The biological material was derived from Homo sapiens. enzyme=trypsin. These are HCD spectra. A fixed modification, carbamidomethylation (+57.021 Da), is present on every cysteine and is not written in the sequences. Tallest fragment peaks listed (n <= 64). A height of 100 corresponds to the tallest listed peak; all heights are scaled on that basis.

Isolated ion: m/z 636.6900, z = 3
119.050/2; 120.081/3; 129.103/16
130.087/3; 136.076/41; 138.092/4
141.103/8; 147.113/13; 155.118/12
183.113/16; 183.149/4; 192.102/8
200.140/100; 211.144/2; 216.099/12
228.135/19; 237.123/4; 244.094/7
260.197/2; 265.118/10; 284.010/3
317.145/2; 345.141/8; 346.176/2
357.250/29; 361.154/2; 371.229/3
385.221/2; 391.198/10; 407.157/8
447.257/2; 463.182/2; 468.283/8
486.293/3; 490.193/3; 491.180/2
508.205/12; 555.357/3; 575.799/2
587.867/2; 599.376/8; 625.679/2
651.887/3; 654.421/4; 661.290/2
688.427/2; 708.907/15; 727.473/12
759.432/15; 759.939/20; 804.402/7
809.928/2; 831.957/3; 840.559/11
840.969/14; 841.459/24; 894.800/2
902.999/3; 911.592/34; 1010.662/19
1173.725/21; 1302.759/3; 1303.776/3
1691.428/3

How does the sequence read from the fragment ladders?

The precursor has m/z 636.6900 and charge 3+, which gives a neutral mass of 1907.048 Da.

Take water plus a proton (19.018) as the start and read the y series from the C-terminus:
y1 147.113: +128.095 = K
y2 260.197: +113.084 = L/I
y3 357.250: +97.053 = P
y4 486.293: +129.043 = E
y5 599.376: +113.083 = L/I
y6 727.473: +128.097 = K
y7 840.559: +113.086 = L/I
y8 911.592: +71.033 = A
y9 1010.662: +99.070 = V
y10 1173.725: +163.063 = Y
y11 1302.759: +129.034 = E
What remains between the final y ion and the whole peptide (MH+)? 605.30 = a stretch that the mass alone does not identify

Here is the b series, read from the N-terminus and starting from a proton (1.007):
b2 228.135: +227.128 = tentatively A + R, or L/I + N, or Q + V, order unknown
b3 391.198: +163.063 = Y

From b 391.198, y 1302.759 and the neutral mass: 215.11 = tentatively N + T, or Q + S, order unknown

Putting the steps together: [227.128]Y[215.11]EYVALKLEPLK. This is not a full sequence. Read L as L or I.

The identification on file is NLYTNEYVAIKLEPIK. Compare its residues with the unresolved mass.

Gap 227.128 -> NL (227.127)
Gap 215.11 -> TN (215.091)
The peptide's calculated mass is 1907.040 Da.

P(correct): 99%
Ion assignments:
129.103: y1-H2O
130.087: y1-NH3
136.076: Imm-Y
147.113: y1
183.149: internal PI-CO
200.140: a2
211.144: internal PI
216.099: internal TN
228.135: b2
237.123: internal YT-CO
244.094: internal NE
260.197: y2
265.118: internal YT
345.141: internal TNE
357.250: y3
371.229: internal KLE
391.198: b3
407.157: internal NEY
468.283: y4-H2O
486.293: y4
508.205: internal YTNE
599.376: y5
651.887: y11++
708.907: y12++
727.473: y6
759.432: y13++
759.939: y13++ iso1
831.957: y14-H2O++
840.559: y7
840.969: y14++
911.592: y8
1010.662: y9
1173.725: y10
1302.759: y11